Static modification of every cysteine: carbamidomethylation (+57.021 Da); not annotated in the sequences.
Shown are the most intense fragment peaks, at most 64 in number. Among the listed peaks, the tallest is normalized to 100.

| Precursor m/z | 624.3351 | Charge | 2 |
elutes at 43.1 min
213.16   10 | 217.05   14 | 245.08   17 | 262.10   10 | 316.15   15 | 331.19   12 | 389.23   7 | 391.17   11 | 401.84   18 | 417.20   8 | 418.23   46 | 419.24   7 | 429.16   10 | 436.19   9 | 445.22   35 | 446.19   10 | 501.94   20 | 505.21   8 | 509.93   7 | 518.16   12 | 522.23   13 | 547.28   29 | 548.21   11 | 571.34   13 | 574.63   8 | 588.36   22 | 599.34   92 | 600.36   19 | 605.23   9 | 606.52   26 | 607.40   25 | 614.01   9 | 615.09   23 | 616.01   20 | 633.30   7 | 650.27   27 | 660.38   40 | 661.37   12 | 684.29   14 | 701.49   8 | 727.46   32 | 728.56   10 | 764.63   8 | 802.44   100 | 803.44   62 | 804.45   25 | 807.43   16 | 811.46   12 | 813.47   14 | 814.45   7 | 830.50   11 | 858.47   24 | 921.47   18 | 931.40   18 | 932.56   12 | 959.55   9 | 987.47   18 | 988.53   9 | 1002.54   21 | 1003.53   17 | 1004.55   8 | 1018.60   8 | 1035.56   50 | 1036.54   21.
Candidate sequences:
#1 VLNNFIESPSK, probability 99%
Mods: none; Error: -0.1 ppm; Intensity explained: 30%; Bonds covered: 7 of 10; Organism: Homo sapiens; Neutral mass: 1246.656 Da
Ions assigned:
213.16  b2
331.19  y3
418.23  y4
419.24  y4+i
547.28  y5
548.21  y5+i
571.34  b5-NH3
588.36  b5
660.38  y6
661.37  y6+i
684.29  b6-NH3
701.49  b6
807.43  y7
813.47  b7-NH3
814.45  b7-NH3+i
830.50  b7
921.47  y8
1018.60  y9-NH3
1035.56  y9
1036.54  y9+i

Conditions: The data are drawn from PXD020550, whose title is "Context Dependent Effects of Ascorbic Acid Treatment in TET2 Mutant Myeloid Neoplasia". Taxonomy: Homo sapiens. The enzyme used for digestion was trypsin. The fragmentation method was CID, and the measurements were made on LTQ Orbitrap Elite. Fragment m/z values are accurate only to about 0.5.